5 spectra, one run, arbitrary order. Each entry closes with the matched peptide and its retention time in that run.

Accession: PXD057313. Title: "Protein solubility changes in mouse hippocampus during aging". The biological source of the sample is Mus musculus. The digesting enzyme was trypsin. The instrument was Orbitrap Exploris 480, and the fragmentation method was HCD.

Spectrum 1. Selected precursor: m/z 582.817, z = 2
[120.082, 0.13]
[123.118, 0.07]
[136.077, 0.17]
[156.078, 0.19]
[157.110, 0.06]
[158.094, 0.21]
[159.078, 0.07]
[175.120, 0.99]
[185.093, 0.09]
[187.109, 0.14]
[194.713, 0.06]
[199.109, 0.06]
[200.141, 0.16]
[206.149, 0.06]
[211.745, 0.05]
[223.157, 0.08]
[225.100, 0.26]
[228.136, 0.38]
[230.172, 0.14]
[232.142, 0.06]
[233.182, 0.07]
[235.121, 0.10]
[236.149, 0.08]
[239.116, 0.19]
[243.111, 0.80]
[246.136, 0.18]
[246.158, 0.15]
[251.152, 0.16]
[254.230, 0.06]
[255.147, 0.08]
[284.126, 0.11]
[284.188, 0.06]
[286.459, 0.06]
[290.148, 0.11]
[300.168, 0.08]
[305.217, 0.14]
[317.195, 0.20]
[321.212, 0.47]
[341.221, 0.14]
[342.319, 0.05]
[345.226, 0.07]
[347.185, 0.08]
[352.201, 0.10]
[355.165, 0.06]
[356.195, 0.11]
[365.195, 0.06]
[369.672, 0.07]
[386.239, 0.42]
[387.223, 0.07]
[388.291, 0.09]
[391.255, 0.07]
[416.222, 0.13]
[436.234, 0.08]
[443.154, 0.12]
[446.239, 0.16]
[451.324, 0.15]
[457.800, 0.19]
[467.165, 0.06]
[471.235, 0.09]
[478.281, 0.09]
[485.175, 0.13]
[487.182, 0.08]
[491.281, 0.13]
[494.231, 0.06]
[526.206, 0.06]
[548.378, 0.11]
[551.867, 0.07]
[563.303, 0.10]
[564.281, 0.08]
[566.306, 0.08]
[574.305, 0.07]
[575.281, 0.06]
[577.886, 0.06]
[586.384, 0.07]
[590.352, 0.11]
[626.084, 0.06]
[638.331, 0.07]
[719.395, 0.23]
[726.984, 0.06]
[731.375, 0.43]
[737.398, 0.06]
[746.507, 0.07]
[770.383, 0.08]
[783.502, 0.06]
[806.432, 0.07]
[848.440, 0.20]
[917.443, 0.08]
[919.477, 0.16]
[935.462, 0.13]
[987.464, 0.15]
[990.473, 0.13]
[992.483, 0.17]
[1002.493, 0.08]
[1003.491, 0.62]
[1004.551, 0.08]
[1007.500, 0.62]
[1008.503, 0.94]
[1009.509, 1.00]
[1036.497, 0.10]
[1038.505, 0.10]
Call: [+304.2071]-EGVEEAAR
Posterior probability: 99%
Interpreted peaks: 157.11 [y1-18]; 158.09 [y1-17]; 175.12 [y1]; 246.16 [y2]; 300.17 [y3-17]; 305.22 [whole tag]; 317.20 [y3]; 446.24 [y4]; 491.28 [b2]; 574.31 [parent-17^2]; 575.28 [y5]; 590.35 [b3]; 719.40 [b4]; 731.38 [y7]; 848.44 [b5]; 919.48 [b6]
tR = 22.0 min

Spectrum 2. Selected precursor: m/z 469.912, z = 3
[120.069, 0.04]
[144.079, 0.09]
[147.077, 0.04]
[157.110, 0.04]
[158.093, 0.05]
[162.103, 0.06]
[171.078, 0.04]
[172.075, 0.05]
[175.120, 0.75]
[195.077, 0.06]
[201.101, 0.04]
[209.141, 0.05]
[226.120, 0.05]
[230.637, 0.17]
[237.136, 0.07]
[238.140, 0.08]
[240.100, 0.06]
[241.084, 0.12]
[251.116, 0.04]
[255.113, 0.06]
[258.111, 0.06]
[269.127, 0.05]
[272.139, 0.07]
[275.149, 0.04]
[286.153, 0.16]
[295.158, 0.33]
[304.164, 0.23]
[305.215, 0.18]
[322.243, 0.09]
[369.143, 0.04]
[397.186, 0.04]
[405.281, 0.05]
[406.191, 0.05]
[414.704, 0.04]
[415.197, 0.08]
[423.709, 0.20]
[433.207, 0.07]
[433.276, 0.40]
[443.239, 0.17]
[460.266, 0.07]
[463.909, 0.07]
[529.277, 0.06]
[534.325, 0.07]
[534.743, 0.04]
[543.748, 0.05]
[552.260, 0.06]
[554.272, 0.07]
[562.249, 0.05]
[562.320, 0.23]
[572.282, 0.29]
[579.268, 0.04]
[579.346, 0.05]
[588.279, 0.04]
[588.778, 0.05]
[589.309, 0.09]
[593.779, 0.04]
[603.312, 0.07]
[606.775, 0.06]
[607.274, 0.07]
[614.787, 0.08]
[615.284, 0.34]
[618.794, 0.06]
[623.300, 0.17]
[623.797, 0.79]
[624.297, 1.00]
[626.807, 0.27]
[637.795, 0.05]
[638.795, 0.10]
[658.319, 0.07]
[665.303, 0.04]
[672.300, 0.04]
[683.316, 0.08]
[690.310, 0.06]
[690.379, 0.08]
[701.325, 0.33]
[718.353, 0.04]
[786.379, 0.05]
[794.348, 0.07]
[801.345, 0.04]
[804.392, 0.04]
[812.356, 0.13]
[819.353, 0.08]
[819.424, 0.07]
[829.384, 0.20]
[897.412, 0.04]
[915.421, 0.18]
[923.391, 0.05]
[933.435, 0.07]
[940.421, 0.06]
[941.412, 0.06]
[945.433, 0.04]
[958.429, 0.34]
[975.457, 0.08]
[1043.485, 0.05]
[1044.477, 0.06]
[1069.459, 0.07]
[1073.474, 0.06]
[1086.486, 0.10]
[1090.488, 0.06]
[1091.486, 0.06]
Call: [+304.2071]-QEQEERER
Posterior probability: 99%
Interpreted peaks: 157.11 [y1-18]; 158.09 [y1-17]; 175.12 [y1]; 230.64 [y3^2]; 286.15 [y2-18]; 295.16 [y4^2]; 304.16 [y2]; 305.22 [whole tag]; 405.28 [a1]; 414.70 [y6-18^2]; 415.20 [y6-17^2]; 423.71 [y6^2]; 433.28 [b1]; 443.24 [y3-17]; 460.27 [y3]; 463.91 [parent-18^3]; 534.33 [a2]; 562.32 [b2]; 572.28 [y4-17]; 589.31 [y4]; 690.38 [b3]; 701.33 [y5-17]; 718.35 [y5]; 819.42 [b4]; 829.38 [y6-17]; 958.43 [y7-17]; 975.46 [y7]
tR = 9.8 min

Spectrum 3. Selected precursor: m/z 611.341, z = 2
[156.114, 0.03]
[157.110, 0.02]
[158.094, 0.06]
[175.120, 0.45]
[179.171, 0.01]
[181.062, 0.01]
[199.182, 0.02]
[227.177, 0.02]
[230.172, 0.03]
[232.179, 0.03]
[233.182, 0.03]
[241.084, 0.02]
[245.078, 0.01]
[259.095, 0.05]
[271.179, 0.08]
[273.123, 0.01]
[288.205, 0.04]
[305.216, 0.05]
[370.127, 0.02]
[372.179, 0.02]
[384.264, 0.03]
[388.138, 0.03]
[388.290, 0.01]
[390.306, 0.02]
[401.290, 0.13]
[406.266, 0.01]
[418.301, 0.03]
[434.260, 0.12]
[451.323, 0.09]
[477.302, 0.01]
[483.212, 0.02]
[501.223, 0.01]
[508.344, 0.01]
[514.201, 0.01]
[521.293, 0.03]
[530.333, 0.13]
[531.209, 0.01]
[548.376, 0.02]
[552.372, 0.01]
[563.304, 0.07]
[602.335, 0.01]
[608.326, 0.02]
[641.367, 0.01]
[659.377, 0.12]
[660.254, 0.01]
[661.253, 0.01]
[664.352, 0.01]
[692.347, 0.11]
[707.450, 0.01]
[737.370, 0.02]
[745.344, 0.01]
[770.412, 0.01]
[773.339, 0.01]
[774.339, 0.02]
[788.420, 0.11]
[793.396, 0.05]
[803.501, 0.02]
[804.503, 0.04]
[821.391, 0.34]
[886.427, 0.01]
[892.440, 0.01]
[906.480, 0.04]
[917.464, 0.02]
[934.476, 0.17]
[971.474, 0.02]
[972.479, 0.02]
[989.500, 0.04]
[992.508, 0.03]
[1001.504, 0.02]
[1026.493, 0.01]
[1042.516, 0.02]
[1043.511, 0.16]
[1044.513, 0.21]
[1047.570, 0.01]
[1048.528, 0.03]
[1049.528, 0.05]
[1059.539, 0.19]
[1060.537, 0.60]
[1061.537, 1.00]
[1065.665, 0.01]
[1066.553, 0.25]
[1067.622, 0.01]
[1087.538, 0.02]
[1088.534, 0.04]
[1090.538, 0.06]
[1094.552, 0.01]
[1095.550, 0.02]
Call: [+304.2071]-EEEELLR
Posterior probability: 99%
Interpreted peaks: 157.11 [y1-18]; 158.09 [y1-17]; 175.12 [y1]; 271.18 [y2-17]; 288.21 [y2]; 305.22 [whole tag]; 370.13 [int(EEE-18)]; 372.18 [int(EEL)]; 384.26 [y3-17]; 388.14 [int(EEE)]; 401.29 [y3]; 406.27 [a1]; 434.26 [b1]; 501.22 [int(EEEL)]; 530.33 [y4]; 563.30 [b2]; 602.34 [parent-18^2]; 641.37 [y5-18]; 659.38 [y5]; 664.35 [a3]; 692.35 [b3]; 770.41 [y6-18]; 788.42 [y6]; 793.40 [a4]; 821.39 [b4]; 906.48 [a5]; 934.48 [b5]; 1047.57 [b6]
tR = 72.1 min

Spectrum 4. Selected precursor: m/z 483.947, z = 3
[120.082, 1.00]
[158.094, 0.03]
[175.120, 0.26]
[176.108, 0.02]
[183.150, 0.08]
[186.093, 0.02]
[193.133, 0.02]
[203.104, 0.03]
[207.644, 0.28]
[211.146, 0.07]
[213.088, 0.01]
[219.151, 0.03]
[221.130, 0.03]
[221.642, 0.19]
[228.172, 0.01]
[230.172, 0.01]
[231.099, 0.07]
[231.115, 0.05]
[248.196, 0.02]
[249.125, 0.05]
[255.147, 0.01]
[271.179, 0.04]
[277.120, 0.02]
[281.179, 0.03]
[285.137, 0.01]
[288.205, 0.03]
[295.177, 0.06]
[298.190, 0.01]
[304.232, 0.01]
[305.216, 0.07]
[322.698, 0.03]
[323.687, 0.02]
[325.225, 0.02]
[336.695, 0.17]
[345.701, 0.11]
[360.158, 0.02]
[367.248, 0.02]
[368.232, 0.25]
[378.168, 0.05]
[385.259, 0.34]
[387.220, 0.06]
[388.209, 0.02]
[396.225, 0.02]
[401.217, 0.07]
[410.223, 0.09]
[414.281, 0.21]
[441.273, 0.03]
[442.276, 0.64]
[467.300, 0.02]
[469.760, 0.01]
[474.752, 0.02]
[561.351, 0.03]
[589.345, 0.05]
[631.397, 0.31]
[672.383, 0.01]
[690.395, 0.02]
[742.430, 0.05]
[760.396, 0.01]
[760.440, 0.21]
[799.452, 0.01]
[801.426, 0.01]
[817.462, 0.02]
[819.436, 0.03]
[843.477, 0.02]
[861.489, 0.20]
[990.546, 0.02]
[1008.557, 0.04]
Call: [+304.2071]-HFTEFVPLR
Posterior probability: 99%
Interpreted peaks: 120.08 [immonium F]; 158.09 [y1-17]; 175.12 [y1]; 183.15 [int(PL-28)]; 193.13 [y3^2]; 203.10 [int(TE-28)]; 211.15 [int(PL)]; 213.09 [int(TE-18)]; 221.13 [int(FT-28)]; 221.64 [b1^2]; 231.10 [int(TE)]; 231.12 [int(FT-18)]; 249.13 [int(FT)]; 271.18 [y2-17]; 277.12 [int(EF)]; 288.21 [y2]; 295.18 [b2^2]; 305.22 [whole tag]; 336.70 [b3-18^2]; 345.70 [b3^2]; 360.16 [int(FTE-18)]; 367.25 [y3-18]; 368.23 [y3-17]; 378.17 [int(FTE)]; 385.26 [y3]; 401.22 [b4-18^2]; 410.22 [b4^2]; 414.28 [a1]; 442.28 [b1]; 467.30 [y4-17]; 474.75 [b5-18^2]; 561.35 [a2]; 589.35 [b2]; 631.40 [y5]; 672.38 [b3-18]; 690.40 [b3]; 742.43 [y6-18]; 760.44 [y6]; 801.43 [b4-18]; 819.44 [b4]; 843.48 [y7-18]; 861.49 [y7]; 990.55 [y8-18]; 1008.56 [y8]
tR = 89.7 min

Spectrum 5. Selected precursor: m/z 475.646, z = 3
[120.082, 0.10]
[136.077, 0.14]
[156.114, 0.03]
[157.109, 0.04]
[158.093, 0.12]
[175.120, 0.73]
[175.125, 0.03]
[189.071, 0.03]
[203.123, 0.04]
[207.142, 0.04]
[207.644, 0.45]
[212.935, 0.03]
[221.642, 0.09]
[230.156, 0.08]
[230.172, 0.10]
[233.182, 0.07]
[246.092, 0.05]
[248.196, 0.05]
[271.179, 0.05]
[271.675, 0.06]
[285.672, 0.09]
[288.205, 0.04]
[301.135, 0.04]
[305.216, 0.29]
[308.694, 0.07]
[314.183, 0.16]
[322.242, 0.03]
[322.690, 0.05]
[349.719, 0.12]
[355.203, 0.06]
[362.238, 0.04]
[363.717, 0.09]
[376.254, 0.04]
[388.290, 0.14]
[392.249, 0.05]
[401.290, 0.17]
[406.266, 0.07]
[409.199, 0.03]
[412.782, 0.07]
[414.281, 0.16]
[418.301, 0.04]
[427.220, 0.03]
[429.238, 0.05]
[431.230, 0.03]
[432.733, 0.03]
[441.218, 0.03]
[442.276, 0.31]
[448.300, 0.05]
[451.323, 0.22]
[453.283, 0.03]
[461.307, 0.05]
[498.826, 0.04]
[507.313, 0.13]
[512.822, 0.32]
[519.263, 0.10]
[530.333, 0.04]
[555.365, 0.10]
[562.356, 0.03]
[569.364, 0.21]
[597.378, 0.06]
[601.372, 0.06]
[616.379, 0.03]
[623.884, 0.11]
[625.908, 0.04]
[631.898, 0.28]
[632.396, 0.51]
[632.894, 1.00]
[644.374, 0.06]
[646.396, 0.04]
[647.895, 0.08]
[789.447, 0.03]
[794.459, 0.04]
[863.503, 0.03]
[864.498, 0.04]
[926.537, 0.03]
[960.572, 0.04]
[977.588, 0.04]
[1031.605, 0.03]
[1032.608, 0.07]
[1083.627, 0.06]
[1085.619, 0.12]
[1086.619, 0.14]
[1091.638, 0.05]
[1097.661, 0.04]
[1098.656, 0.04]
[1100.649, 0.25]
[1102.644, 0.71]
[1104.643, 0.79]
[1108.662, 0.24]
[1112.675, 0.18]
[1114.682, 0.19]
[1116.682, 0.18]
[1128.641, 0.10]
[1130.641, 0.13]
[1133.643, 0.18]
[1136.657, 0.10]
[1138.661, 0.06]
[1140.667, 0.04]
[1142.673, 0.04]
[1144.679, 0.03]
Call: [+304.2071]-SK[+304.2071]AELLR
Posterior probability: 99%
Interpreted peaks: 157.11 [y1-18]; 158.09 [y1-17]; 175.12 [y1]; 271.18 [y2-17]; 288.21 [y2]; 305.22 [whole tag]; 392.25 [b1]; 401.29 [y3]; 412.78 [b2^2]; 448.30 [b3^2]; 512.82 [b4^2]; 530.33 [y4]; 569.36 [b5^2]; 601.37 [y5]; 625.91 [b6^2]
tR = 63.9 min